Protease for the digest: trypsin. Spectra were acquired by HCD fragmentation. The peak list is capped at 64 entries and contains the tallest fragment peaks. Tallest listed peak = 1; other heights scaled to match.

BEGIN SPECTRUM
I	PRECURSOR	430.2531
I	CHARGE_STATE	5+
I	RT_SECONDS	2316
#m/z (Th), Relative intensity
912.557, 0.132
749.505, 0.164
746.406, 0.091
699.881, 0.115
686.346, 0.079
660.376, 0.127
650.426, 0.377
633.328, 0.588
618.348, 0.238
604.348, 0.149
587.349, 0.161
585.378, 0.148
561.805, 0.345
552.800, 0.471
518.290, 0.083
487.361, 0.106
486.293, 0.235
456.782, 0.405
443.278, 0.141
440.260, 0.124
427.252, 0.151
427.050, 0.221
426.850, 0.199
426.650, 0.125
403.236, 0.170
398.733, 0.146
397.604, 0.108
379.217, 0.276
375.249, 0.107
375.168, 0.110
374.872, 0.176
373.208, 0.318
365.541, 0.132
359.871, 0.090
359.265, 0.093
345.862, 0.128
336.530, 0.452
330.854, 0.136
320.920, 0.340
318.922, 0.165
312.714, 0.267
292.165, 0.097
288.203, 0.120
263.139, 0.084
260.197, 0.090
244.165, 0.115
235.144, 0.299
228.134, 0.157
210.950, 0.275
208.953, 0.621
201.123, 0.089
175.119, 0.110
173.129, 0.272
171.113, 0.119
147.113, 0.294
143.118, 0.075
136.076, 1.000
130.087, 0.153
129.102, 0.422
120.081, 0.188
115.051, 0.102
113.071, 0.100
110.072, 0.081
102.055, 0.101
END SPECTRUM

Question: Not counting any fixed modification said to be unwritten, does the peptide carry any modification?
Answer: No modifications to list.

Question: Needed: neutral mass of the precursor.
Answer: The calculation (m/z − 1.00728) × 5 returns 2146.229 Da.

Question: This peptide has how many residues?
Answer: Its length is 17 residues.

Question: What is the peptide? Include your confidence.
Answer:
* KRSRKESYSIYVYKVLK [confident]

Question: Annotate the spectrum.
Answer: 102.06 imm. E, 129.10 y(1)-18, 130.09 y(1)-17, 136.08 imm. Y, 147.11 y(1), 260.20 y(2), 345.86 b(8)(3+), 359.27 y(3), 374.87 b(9)(3+), 375.25 y(6)(2+), 426.65 parent-18(5+), 426.85 parent-17(5+), 427.05 parent-17(5+) 13C, 427.25 parent-17(5+) 13C2, 456.78 y(7)(2+), 487.36 y(4), 518.29 b(8)(2+), 552.80 b(9)-18(2+), 561.81 b(9)(2+), 618.35 b(10)(2+), 650.43 y(5), 699.88 b(11)(2+), 746.41 y(12)(2+), 912.56 y(7)

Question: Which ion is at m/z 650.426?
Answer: Peak at m/z 650.426, assigned y(5): the last 5 residues (YKVLK), charge 1+.

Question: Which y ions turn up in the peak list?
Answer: y1, y2, y3, y4, y5, y6, y7 and y12.